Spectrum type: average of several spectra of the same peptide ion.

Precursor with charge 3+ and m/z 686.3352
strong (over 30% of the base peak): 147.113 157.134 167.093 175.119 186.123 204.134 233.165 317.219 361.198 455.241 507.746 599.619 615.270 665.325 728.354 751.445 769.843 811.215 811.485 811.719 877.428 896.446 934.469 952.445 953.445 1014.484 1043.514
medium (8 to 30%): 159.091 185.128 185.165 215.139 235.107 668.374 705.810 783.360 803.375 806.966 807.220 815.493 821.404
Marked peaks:
y1 +K 147.113
y2 +G 204.134
y3 +L 317.219
y8 877.428
y9 +H 1014.484
y9++ 507.746
y12++ +PAF 665.325
y15+++ +H(cam)C(cam)L 599.619
b3 +FLH(cam) 455.241
b4 +C(cam) 615.270
b5 +L 728.354
b7 +PA 896.446
b8 +F 1043.514
b11++ +HDD 705.810
b12++ +Q 769.843
y2-H2O 186.123
a2 233.165
int(TL) 215.139
Best candidate: FLH(cam)C(cam)LPAFHDDQTTLGK
Probability: 55%
Not ruled out: (cam)-FLHC(cam)LPAFHDDQTTLGK, 45%

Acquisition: The sample was taken from Escherichia coli. The peptide ions were fragmented by HCD.